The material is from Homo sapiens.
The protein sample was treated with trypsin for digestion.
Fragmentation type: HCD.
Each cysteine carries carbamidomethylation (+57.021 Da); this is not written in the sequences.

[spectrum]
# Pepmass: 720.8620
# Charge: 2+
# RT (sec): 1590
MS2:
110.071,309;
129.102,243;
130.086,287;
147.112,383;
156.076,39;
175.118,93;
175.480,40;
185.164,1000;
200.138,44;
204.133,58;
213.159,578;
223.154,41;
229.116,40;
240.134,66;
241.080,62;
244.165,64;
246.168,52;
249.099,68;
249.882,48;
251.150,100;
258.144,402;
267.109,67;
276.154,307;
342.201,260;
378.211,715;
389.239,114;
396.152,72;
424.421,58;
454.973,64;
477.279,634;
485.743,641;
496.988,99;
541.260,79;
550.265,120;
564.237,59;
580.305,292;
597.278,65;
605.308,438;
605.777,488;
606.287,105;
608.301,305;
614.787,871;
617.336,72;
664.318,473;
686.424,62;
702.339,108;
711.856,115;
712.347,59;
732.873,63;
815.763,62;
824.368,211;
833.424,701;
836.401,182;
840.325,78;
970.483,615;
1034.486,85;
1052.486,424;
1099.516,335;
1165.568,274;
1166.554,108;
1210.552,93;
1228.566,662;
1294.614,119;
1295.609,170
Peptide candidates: {"LVEEHLDSEIQ(+0.98)K": "99%"}
Modified residues: deamidation on Q11 | Calculated monoisotopic mass: 1439.7144 Da | Protein: Thioredoxin domain-containing protein 9 (TXNDC9, O14530) | Protein positions: 24-35 | Protein's organism: Homo sapiens | Observed mass: 1439.709 Da
Ion assignments:
mz,ion
147.112,y1+
276.154,y2+
389.239,y3+
605.308,y5+
833.424,y7+
970.483,y8+
485.743,y8++
1099.516,y9+
550.265,y9++
1228.566,y10+
614.787,y10++
664.318,y11++
213.159,b2+
342.201,b3+
608.301,b5+
1052.486,b9+
1165.568,b10+
1294.614,b11+
129.102,y1-H2O+
130.086,y1-NH3+
258.144,y2-H2O+
541.260,y9-H2O++
1210.552,y10-H2O+
605.777,y10-H2O++
1034.486,b9-H2O+
185.164,a2+
580.305,a5+
711.856,prec-H2O++
712.347,prec-NH3++
223.154,internal HL-CO
229.116,internal VE
249.099,internal EH-H2O
251.150,internal HL
267.109,internal EH
396.152,internal EEH
110.071,H immonium
1295.609,b11+ M+1